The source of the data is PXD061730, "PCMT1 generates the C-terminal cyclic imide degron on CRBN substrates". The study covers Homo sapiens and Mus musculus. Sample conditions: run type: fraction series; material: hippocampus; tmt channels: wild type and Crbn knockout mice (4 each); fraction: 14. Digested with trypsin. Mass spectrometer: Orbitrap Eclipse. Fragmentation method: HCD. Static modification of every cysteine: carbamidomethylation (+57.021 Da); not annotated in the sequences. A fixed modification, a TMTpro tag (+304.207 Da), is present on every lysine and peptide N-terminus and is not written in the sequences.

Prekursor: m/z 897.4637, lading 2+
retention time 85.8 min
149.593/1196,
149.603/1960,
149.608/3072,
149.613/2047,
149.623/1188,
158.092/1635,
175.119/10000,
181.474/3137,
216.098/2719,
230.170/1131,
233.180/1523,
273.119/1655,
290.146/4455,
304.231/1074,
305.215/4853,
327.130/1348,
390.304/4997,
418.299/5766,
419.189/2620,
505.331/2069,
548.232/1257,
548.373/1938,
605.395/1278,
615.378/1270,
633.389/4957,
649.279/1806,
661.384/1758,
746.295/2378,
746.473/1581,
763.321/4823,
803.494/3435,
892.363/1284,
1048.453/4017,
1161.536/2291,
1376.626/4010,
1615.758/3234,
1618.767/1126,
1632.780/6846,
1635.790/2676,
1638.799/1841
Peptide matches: {"LSQIGVENTEEN[Deamidated]R": "near certain"}
Molecular formula: C68[13C]7H125N19[15N]2O29
Calculated mass: 1792.9128 Da
Mass error: +0.0 ppm
Matched intensity: 67%
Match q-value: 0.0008
Neutral mass: 1792.913 Da
Order not fixed by the main ion series: none
Annotated peaks: 158.092 y1-NH3 | 175.119 y1 | 216.098 int. SQ | 273.119 y2-NH3 | 290.146 y2 | 305.215 whole tag | 390.304 a1 | 418.299 b1 | 419.189 y3 | 505.331 b2 | 548.232 y4 | 605.395 a3 | 615.378 b3-H2O | 633.389 b3 | 649.279 y5 | 746.295 y6-NH3 | 746.473 b4 | 763.321 y6 | 803.494 b5 | 892.363 y7 | 1048.453 y9 | 1161.536 y10 | 1376.626 y12